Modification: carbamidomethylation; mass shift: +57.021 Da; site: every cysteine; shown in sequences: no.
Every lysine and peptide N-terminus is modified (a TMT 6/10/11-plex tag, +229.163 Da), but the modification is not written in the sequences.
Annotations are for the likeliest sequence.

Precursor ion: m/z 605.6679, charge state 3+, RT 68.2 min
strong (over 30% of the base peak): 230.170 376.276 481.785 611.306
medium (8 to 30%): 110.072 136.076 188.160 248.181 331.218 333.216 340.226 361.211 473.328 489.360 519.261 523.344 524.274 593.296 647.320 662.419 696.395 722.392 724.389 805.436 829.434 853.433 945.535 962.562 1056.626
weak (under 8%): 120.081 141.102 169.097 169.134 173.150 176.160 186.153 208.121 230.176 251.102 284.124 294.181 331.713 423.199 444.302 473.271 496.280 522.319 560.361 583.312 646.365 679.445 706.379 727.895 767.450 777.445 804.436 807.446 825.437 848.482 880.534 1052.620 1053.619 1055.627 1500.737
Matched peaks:
376.276 → y1 +K
523.344 → y2 +F
679.445 → y3 +R
340.226 → y3²⁺
962.562 → y6 +PAD
481.785 → y6²⁺
646.365 → y9²⁺ +SIE
727.895 → y10²⁺ +Y
361.211 → b1 +M
524.274 → b2 +Y
611.306 → b3 +S
724.389 → b4 +I
853.433 → b5 +E
662.419 → y3-NH3
331.713 → y3-NH3²⁺
777.445 → y4-NH3
848.482 → y5-NH3
945.535 → y6-NH3
473.271 → y6-NH3²⁺
593.296 → b3-H2O
706.379 → b4-H2O
333.216 → a1
496.280 → a2
583.312 → a3
696.395 → a4
825.437 → a5
141.102 → int(PA-CO)
169.097 → int(PA)
251.102 → int(YS)
284.124 → int(PAD)
120.081 → immonium F
136.076 → immonium Y
230.170 → intact tag
Matches:
1. MYSIEPADRFK | confident
PTMs: only the fixed ones | Mass error: +0.9 ppm | Bond coverage: 8 of 10 | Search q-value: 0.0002 | Residues the ladder does not order: P6-D8

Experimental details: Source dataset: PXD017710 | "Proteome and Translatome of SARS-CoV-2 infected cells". The sample comes from Homo sapiens. Conditions of this sample: run type: fraction series; material: cells; fraction: 5. The digestion used trypsin. Instrument: Q Exactive HF, HCD.